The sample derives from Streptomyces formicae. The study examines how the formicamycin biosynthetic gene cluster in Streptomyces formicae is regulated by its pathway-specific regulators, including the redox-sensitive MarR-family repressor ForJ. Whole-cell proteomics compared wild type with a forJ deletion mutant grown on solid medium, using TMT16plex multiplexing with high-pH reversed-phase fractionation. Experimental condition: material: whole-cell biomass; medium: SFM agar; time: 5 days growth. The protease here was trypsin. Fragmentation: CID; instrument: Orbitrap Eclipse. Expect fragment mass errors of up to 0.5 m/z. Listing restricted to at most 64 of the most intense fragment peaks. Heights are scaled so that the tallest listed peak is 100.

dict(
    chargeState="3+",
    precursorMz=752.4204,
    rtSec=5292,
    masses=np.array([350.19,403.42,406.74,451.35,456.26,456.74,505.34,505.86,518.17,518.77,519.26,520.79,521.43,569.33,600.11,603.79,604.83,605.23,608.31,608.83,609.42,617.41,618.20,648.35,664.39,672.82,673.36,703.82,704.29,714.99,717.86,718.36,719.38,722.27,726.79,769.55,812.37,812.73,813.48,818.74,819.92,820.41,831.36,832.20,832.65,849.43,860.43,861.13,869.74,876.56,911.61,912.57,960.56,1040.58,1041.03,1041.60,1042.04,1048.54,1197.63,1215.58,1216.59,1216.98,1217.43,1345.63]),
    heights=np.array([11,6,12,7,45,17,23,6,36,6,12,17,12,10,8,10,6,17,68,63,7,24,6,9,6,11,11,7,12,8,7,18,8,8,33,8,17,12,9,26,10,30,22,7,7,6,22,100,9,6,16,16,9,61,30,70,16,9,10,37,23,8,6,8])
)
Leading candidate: [+304.2071]-SLPPLVEPASELTVDEVR (very high)
Molecular formula: C94[13C]7H168N22[15N]2O33 | Calculated monoisotopic mass: 2254.2381 Da | Precursor mass error: +0.6 ppm | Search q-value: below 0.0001 | Protein: Probable adenylyltransferase/sulfurtransferase MoeZ (KY5_5290, A0A291QFH4) | Residues: 2-19
Peak assignments:
- y(3), 403.42
- b(6)^2+, 456.26
- b(2), 505.34
- y(4), 518.17
- b(9)^2+, 605.23
- y(11)^2+, 608.31
- y(5), 617.41
- b(10)^2+, 648.35
- y(12)^2+, 672.82
- b(11)-H2O^2+, 703.82
- y(6), 718.36
- y(6) M+1, 719.38
- y(13)^2+, 722.27
- b(12)^2+, 769.55
- b(5), 812.37
- b(13)^2+, 820.41
- y(7), 831.36
- y(7) M+1, 832.20
- b(14)-H2O^2+, 860.43
- b(14)^2+, 869.74
- b(6), 911.61
- y(8), 960.56
- b(7), 1040.58
- b(17)^2+, 1041.03
- y(11), 1215.58
- y(11) M+1, 1216.59